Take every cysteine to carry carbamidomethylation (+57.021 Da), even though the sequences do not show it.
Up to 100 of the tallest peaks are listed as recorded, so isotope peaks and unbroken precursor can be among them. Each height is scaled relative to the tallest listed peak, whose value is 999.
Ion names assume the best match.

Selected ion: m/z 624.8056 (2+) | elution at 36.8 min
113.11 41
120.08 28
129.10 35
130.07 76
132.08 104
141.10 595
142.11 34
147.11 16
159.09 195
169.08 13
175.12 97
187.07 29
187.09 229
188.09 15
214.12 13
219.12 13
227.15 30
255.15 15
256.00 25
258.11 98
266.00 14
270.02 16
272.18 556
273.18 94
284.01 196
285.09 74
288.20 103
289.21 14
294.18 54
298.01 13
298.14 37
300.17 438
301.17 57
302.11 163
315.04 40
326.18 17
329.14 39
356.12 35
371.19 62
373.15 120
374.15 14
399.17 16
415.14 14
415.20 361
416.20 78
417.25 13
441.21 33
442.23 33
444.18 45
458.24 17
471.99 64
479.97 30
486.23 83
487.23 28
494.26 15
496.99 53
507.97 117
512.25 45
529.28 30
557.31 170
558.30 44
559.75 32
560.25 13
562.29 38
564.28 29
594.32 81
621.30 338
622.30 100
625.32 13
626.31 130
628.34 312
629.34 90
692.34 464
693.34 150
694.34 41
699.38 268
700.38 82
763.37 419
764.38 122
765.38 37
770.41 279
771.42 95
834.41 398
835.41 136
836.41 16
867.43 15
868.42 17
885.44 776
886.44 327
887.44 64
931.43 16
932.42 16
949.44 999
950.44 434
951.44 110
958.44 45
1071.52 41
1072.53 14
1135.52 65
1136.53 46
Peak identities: 175.12 (y1 +R); 288.20 (y2 +L); 417.25 (y3 +E); 564.28 (y4 +M[Oxidation]); 621.30 (y5 +G); 692.34 (y6 +A); 763.37 (y7 +A); 834.41 (y8 +A); 949.44 (y9 +D); 1135.52 (y10 +W); 300.17 (b2 +LW); 415.20 (b3 +D); 486.23 (b4 +A); 557.31 (y5-CH4SO); 628.34 (y6-CH4SO); 699.38 (y7-CH4SO); 770.41 (y8-CH4SO); 885.44 (y9-CH4SO); 931.43 (y9-H2O); 932.42 (y9-NH3); 1071.52 (y10-CH4SO); 559.75 (y10-NH3^2+); 272.18 (a2); 458.24 (a4); 187.07 (int(DA)); 214.12 (int(AAA)); 258.11 (int(DAA)); 302.11 (int(WD)); 329.14 (int(DAAA)); 373.15 (int(WDA)); 444.18 (int(WDAA)); 159.09 (W immonium); 273.18 (a2 isotope); 289.21 (y2 isotope); 301.17 (b2 isotope); 374.15 (int(WDA) isotope); 416.20 (b3 isotope); 487.23 (b4 isotope); 560.25 (y10-NH3^2+ isotope); 622.30 (y5 isotope); 629.34 (y6-CH4SO isotope); 693.34 (y6 isotope); 694.34 (y6 2nd isotope); 700.38 (y7-CH4SO isotope); 764.38 (y7 isotope); 765.38 (y7 2nd isotope); 771.42 (y8-CH4SO isotope); 835.41 (y8 isotope); 886.44 (y9-CH4SO isotope); 887.44 (y9-CH4SO 2nd isotope); 950.44 (y9 isotope); 951.44 (y9 2nd isotope); 1072.53 (y10-CH4SO isotope); 1136.53 (y10 isotope)
Peptide call: LWDAAAGM[Oxidation]ELR [0.99]
Mods: oxidation on M8 | Intensity explained: 77% | Bonds covered: 10 of 10 | Source protein: Endonuclease/exonuclease/phosphatase family domain-containing protein 1 (EEPD1, Q7L9B9) | Protein positions: 355-365 | Stretches of unproven order: none

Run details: Organism: Homo sapiens. Precursors were fragmented using HCD.